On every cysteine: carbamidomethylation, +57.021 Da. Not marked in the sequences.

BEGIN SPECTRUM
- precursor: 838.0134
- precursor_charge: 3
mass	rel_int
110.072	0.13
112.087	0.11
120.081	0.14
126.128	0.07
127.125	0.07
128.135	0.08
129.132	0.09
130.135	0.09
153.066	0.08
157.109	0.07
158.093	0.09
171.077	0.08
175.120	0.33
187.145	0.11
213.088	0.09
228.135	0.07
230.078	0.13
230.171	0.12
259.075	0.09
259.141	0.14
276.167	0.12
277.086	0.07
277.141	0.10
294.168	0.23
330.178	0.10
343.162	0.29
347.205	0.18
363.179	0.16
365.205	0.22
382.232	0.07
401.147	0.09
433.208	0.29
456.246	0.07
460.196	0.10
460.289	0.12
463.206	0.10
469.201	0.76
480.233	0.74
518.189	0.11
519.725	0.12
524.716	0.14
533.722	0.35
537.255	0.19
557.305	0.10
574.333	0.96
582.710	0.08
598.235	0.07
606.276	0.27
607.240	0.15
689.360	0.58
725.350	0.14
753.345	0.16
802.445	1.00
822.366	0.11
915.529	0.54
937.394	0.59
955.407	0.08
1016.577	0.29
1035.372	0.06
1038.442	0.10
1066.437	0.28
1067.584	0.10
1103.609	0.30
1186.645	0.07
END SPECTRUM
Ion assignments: y7 = 802.445; y5 = 574.333; b4 = 480.233; y6 = 689.360; y8 = 915.529; y1 = 175.120; y10 = 1103.609; y9 = 1016.577; internal LDN = 343.162; b6-H3PO4 = 606.276; b2 = 294.168; b3 = 365.205; b5 = 537.255; y3 = 347.205; b7-H3PO4 = 753.345; y2-NH3 = 259.141; imm F = 120.081; imm H = 110.072; internal DN = 230.078; y2 = 276.167; y4 = 460.289; b9-H3PO4^2 = 518.189; imm R-NH3 = 112.087; b2-NH3 = 277.141; y5-NH3 = 557.305; b4-NH3 = 463.206; y3-NH3 = 330.178; internal EM[+15.9949]-H2O = 259.075; y1-NH3 = 158.093; b10-H3PO4^2 = 582.710; y11-CH4SO = 1186.645; internal EM[+15.9949] = 277.086; y1-H2O = 157.109; internal ILDN = 456.246; internal NL = 228.135; b9-H3PO4 = 1035.372
Peptide: RHADGS[+79.9663]FS[+79.9663]DEM[+15.9949]STILDNLATR - near certain
Modifications: phosphorylation on S6, phosphorylation on S8 and oxidation on M11
Mass error: +1.8 ppm
Source protein: Pro-glucagon (Gcg, P55095)
Neutral mass: 2511.018 Da

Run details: The sample under study is from Mus musculus. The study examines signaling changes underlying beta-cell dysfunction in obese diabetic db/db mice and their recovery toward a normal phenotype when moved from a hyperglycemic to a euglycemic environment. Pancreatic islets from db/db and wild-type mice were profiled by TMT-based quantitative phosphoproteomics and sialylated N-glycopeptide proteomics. Recorded for this sample: strain: C57BL/6J; material: pancreatic islets.